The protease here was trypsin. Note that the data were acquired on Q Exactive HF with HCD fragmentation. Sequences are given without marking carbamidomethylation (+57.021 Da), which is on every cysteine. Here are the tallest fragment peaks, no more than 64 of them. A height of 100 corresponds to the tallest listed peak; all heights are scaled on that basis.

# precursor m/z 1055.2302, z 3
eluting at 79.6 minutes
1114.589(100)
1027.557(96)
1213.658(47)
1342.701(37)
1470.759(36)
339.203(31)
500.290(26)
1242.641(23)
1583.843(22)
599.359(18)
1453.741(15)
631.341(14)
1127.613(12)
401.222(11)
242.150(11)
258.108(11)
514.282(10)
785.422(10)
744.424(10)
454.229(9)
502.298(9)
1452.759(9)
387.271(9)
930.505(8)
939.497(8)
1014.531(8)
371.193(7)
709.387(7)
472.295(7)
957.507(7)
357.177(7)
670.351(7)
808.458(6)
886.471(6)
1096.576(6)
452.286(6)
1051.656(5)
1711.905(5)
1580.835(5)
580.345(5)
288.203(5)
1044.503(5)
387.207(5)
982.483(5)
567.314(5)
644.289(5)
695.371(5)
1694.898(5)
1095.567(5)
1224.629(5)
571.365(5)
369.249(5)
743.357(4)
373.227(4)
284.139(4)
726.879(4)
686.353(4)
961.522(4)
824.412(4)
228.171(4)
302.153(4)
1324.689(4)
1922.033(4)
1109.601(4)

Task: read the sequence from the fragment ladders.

The uncharged mass of the precursor at m/z 1055.2302 (3+) is 3162.669 Da.

The y-ion series, read from the C-terminus, with a start of 19.018 (water plus a proton):
y2 288.203: +269.185 = a gap that fits L/I + R (order open)
y3 387.271: +99.068 = V
y4 502.298: +115.027 = D
y5 631.341: +129.043 = E
y6 744.424: +113.083 = L/I
y7 930.505: +186.081 = W
y8 1027.557: +97.052 = P
y9 1114.589: +87.032 = S
y10 1213.658: +99.069 = V
y11 1342.701: +129.043 = E
y12 1470.759: +128.058 = Q
y13 1583.843: +113.084 = L/I
y14 1711.905: +128.062 = Q
y16 1922.033: +210.128 = a gap that fits L/I + P (order open)
What is left from the last y ion to MH+: 1241.64 = residues not identified by this step

Reading the b ions from the N-terminus, with a proton (1.007) as the start:
b? 387.207: +386.200 = residues not identified by this step
b? 500.290: +113.083 = L/I
b? 599.359: +99.069 = V
b? 785.422: +186.063 = a gap that fits W, or A + D, or E + G (order open)
b? 886.471: +101.049 = T
b? 957.507: +71.036 = A
b? 1014.531: +57.024 = G
b? 1127.613: +113.082 = L/I
b? 1242.641: +115.028 = D
b? 1580.835: +338.194 = residues not identified by this step

Partial sequence: (386.200 Da)LV(186.063 Da)TAGLD(210.128 Da)QLQEVSPWLEDV(269.185 Da). I and L are not distinguished.

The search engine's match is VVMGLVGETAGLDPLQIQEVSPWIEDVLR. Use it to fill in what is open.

Gap 386.200 -> VVMG (386.199)
Gap 186.063 -> GE (186.064)
Gap 210.128 -> PL (210.137)
Gap 269.185 -> LR (269.185)
Calculated mass 3162.663 Da; observed 3162.669 Da.

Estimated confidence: secure, 99%
Peak identities: 242.150 int. LQ | 258.108 int. QE | 284.139 int. PW | 288.203 y2 | 302.153 int. MGL | 339.203 int. PLQ | 357.177 int. QEV | 371.193 int. IQE | 387.207 b4 | 387.271 y3 | 401.222 int. VMGL | 452.286 int. PLQI | 454.229 int. DPLQ | 472.295 a5 | 500.290 b5 | 502.298 y4 | 514.282 y8++ | 571.365 a6 | 580.345 int. PLQIQ | 599.359 b6 | 631.341 y5 | 709.387 int. PLQIQE | 726.879 y12-H2O++ | 744.424 y6 | 785.422 b8 | 886.471 b9 | 930.505 y7 | 939.497 b10-H2O | 957.507 b10 | 961.522 y16++ | 1014.531 b11 | 1027.557 y8 | 1095.567 y19-NH3++ | 1096.576 y9-H2O | 1109.601 b12-H2O | 1114.589 y9 | 1127.613 b12 | 1213.658 y10 | 1224.629 b13-H2O | 1242.641 b13 | 1324.689 y11-H2O | 1342.701 y11 | 1453.741 y12-NH3 | 1470.759 y12 | 1580.835 b16 | 1583.843 y13 | 1711.905 y14 | 1922.033 y16